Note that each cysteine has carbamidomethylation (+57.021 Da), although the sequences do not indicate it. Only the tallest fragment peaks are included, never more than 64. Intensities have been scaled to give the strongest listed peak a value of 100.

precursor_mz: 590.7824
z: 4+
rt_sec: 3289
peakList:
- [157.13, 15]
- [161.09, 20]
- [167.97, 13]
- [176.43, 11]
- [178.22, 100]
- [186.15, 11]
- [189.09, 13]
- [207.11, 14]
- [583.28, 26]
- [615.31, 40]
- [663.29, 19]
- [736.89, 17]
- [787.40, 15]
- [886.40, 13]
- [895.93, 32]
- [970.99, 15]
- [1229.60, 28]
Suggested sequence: STFSFSMTK[+114.0429]PSEKESEQPAK [60%]
Neutral mass: 2359.100 Da
Fragment ions: a(2) 161.09 | b(2) 189.09 | y(11)(2+) 615.31 | b(15)-NH3(2+) 886.40 | y(15)(2+) 895.93 | y(11) 1229.60

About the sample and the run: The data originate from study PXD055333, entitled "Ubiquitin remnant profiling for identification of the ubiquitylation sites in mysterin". Species: Homo sapiens. Sample conditions: strain: HEK293T; material: cells; extract: K-ε-GG ubiquitin remnant peptide enrichment. Enzyme: trypsin. Fragmentation by HCD; spectra measured on Orbitrap Fusion Lumos.